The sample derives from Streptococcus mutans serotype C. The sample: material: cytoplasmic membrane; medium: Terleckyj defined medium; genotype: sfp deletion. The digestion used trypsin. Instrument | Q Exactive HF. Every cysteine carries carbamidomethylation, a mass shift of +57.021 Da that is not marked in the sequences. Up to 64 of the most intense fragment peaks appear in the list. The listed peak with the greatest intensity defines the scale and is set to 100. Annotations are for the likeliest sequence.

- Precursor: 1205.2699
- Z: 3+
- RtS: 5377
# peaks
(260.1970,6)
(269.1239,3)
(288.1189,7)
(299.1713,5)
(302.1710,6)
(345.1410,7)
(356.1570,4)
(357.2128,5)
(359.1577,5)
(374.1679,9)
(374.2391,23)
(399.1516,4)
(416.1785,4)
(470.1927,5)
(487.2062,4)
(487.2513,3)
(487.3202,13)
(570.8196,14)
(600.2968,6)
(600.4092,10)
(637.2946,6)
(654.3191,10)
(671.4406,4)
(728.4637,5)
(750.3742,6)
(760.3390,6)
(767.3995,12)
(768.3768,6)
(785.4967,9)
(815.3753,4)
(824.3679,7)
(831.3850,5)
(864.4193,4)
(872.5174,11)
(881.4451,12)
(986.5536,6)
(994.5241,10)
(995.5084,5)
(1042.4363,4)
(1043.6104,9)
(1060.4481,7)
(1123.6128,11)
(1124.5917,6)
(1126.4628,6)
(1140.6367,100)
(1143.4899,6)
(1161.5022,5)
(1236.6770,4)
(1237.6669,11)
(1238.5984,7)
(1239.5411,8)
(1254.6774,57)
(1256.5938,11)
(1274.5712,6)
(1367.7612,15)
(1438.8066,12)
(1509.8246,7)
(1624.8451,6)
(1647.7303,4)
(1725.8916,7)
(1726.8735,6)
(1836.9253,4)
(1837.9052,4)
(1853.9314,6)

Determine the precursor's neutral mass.
Applying (m/z − 1.00728) × 3 yields 3612.788 Da.

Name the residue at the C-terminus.
The residue is lysine (K).

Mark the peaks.
260.1970 -> y2+, 374.2391 -> y3+, 487.3202 -> y4+, 600.4092 -> y5+, 671.4406 -> y6+, 728.4637 -> y7+, 785.4967 -> y8+, 872.5174 -> y9+, 986.5536 -> y10+, 1140.6367 -> y12+, 570.8196 -> y12++, 1254.6774 -> y13+, 1367.7612 -> y14+, 1438.8066 -> y15+, 1509.8246 -> y16+, 1624.8451 -> y17+, 1725.8916 -> y18+, 302.1710 -> b3+, 760.3390 -> b7+, 1060.4481 -> b10+, 1161.5022 -> b11+, 1274.5712 -> b12+, 1647.7303 -> b16+, 357.2128 -> y3-NH3+, 1123.6128 -> y12-NH3+, 1236.6770 -> y13-H2O+, 1237.6669 -> y13-NH3+, 1836.9253 -> y19-NH3+, 1042.4363 -> b10-H2O+, 1143.4899 -> b11-H2O+, 1256.5938 -> b12-H2O+, 269.1239 -> NPG internal, 288.1189 -> GET internal, 299.1713 -> NAI internal, 345.1410 -> QTD internal, 356.1570 -> PGNS internal, 359.1577 -> TDAA internal, 374.1679 -> STNA internal, 416.1785 -> QTDA internal

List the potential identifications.
TVTSQNENGETISTNAIQTDAAINPGNSGGALINIK
Posterior probability: 99%

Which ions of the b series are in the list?
b3, b7, b10, b11, b12 and b16.

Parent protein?
Trypsin-like peptidase domain-containing protein (IGS65_007600, A0AAX1K1I7), residues 212 to 247.